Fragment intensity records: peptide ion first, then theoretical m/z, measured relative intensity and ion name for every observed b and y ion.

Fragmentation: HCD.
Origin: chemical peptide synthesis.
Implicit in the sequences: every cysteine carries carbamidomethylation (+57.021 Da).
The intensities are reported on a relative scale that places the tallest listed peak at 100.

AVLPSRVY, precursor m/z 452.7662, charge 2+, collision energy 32
171.113(29) [b2+]  284.197(2) [b3+]  311.171(28) [y5++]  367.713(3) [y6++]  437.251(2) [y3+]  524.283(12) [y4+]
621.336(100) [y5+]  734.420(25) [y6+]

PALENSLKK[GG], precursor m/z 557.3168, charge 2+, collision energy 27
169.097(100) [b2+]  261.156(53) [y1+]  282.181(42) [b3+]  389.251(35) [y2+]  411.224(34) [b4+]  416.730(2) [y6++]
473.272(12) [y7++]  502.335(17) [y3+]  508.790(7) [y8++]  525.267(11) [b5+]  589.367(27) [y4+]  612.299(7) [b6+]
703.410(64) [y5+]  725.383(10) [b7+]  832.452(74) [y6+]  853.478(17) [b8+]  945.536(99) [y7+]  1016.573(48) [y8+]

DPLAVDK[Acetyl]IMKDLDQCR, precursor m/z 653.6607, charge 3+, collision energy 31
175.119(2) [y1+]  213.087(20) [b2+]  326.171(19) [b3+]  335.150(2) [y2+]  397.208(11) [b4+]  463.208(16) [y3+]
467.724(3) [y7++]  496.277(2) [b5+]  533.244(2) [y8++]  578.235(7) [y4+]  589.786(2) [y9++]  674.839(18) [y10++]
691.319(11) [y5+]  732.353(35) [y11++]  781.409(1) [b7+]  781.887(55) [y12++]  806.346(19) [y6+]  817.405(100) [y13++]
873.948(43) [y14++]  894.493(1) [b8+]  922.474(2) [y15++]  934.441(14) [y7+]  1065.482(23) [y8+]  1178.566(9) [y9+]
1348.671(1) [y10+]  1463.698(2) [y11+]

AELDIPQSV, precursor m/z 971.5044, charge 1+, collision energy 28
201.087(6) [b2+]  314.171(3) [b3+]  333.177(3) [y3+]  429.198(21) [b4+]  430.230(100) [y4+]  542.282(6) [b5+]
543.314(4) [y5+]

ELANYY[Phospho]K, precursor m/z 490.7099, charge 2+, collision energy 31
147.113(21) [y1+]  243.134(17) [b2+]  314.171(1) [b3+]  369.647(2) [y5++]  390.142(71) [y2+]  553.206(84) [y3+]
667.249(66) [y4+]  738.286(100) [y5+]  851.370(4) [y6+]

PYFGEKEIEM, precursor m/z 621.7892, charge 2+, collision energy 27
150.058(33) [y1+]  261.123(74) [b2+]  279.101(13) [y2+]  392.185(3) [y3+]  408.192(15) [b3+]  426.200(5) [b7++]
465.213(3) [b4+]  482.742(11) [b8++]  491.731(2) [y8++]  547.264(30) [b9++]  573.263(5) [y9++]  594.256(14) [b5+]
649.323(7) [y5+]  722.351(6) [b6+]  778.365(5) [y6+]  835.387(35) [y7+]  851.393(19) [b7+]  964.477(43) [b8+]
982.455(100) [y8+]  1093.520(33) [b9+]  1145.518(34) [y9+]